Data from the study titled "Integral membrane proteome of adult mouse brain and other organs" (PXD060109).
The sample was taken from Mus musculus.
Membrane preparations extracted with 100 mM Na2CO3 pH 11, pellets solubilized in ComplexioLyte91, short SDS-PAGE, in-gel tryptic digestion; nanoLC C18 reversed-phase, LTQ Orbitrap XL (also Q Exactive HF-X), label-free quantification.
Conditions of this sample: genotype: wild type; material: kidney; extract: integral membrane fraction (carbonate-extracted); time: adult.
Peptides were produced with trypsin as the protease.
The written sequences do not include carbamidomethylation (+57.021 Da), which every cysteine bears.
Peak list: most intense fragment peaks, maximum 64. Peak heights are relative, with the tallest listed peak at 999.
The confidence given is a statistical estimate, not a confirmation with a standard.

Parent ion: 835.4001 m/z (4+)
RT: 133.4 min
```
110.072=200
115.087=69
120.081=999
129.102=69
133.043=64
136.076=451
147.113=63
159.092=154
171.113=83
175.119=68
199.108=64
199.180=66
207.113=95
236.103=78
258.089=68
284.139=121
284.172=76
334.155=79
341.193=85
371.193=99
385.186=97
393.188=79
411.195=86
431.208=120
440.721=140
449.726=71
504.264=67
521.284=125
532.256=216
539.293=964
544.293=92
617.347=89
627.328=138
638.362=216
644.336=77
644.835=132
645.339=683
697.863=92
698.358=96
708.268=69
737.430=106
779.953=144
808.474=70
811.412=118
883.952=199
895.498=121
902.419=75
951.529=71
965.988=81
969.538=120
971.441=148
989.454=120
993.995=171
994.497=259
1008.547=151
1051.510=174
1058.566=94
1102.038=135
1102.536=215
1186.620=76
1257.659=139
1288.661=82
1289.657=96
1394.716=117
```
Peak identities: y1 +K = 147.113; y2 +H = 284.172; y3 +G = 341.193; y5 +PT = 539.293; y6 +V = 638.362; y7 +V = 737.430; y8 +A = 808.474; y9 +S = 895.498; y10 +Y = 1058.566; y11 +Q = 1186.620; y12 +A = 1257.659; y13 +H = 1394.716; y13^2+ = 697.863; y16^2+ +VCI = 883.952; y18^2+ +GY = 993.995; y19^2+ +D = 1051.510; y20^2+ +T = 1102.038; b2 +TP = 199.108; b3 +W = 385.186; b4 +F = 532.256; b5 +L = 645.339; b7 +PC = 902.419; b8 +S = 989.454; y1-H2O = 129.102; y5-H2O = 521.284; b5-H2O = 627.328; b8-H2O = 971.441; a2 = 171.113; a4 = 504.264; a5 = 617.347; int. PC = 258.089; int. PW = 284.139; int. WF = 334.155; int. PTGH = 393.188; int. PWF = 431.208; int. PWFL = 544.293; int. PCSFTD = 708.268; Imm-H = 110.072; Imm-F = 120.081; Imm-C(cam) = 133.043; Imm-Y = 136.076; Imm-W = 159.092; y18^2+ isotope = 994.497; y20^2+ isotope = 1102.536
First choice: TPWFLPCSFTDGYVCIHAQYSAVVPTGHK
Reliability: 0.99
Calculated monoisotopic mass: 3337.5689 Da; Bond coverage: 22 of 28; Species: Mus musculus; Observed mass: 3337.571 Da; Residues the ladder does not order: T1-P2, P6-C7, G12-Y13, V14-I16, P25-T26